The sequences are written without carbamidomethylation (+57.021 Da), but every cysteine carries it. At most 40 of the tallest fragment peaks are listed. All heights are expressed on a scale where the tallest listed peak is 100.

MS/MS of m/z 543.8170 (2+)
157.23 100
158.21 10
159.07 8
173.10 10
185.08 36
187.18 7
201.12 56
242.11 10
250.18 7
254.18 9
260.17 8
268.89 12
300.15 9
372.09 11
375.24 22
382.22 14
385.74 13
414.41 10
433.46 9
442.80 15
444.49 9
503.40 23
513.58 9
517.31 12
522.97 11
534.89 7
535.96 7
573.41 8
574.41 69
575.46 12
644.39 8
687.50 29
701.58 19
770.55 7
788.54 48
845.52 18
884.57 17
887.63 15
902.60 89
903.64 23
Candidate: ALGGTLAQSLR - 99%
Modified residues: none
Elemental formula: C46H83N15O15
Protein: Bifunctional purine biosynthesis protein PurH (purH, A0AAX3W8S3)
Location: 210-220
Precursor neutral mass: 1085.619 Da
Assigned peaks:
157.23 100 a2
158.21 10 ?
159.07 8 ?
173.10 10 ?
185.08 36 b2
187.18 7 ?
201.12 56 ?
242.11 10 b3
250.18 7 ?
254.18 9 ?
260.17 8 ?
268.89 12 ?
300.15 9 ?
372.09 11 ?
375.24 22 y3
382.22 14 b5-H2O
385.74 13 ?
414.41 10 ?
433.46 9 ?
442.80 15 ?
444.49 9 ?
503.40 23 y4
513.58 9 ?
517.31 12 ?
522.97 11 ?
534.89 7 p-H2O^2+
535.96 7 ?
573.41 8 ?
574.41 69 y5
575.46 12 y5 M+1
644.39 8 ?
687.50 29 y6
701.58 19 ?
770.55 7 y7-H2O
788.54 48 y7
845.52 18 y8
884.57 17 y9-H2O or a10
887.63 15 ?
902.60 89 y9
903.64 23 y9 M+1

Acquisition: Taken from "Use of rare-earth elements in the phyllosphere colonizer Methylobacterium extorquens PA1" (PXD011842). Sample species: Methylorubrum extorquens PA1. Proteolysis: trypsin. Instrument: Orbitrap Fusion (fragmentation by HCD). Fragment masses are of low resolution, good to about 0.5 m/z.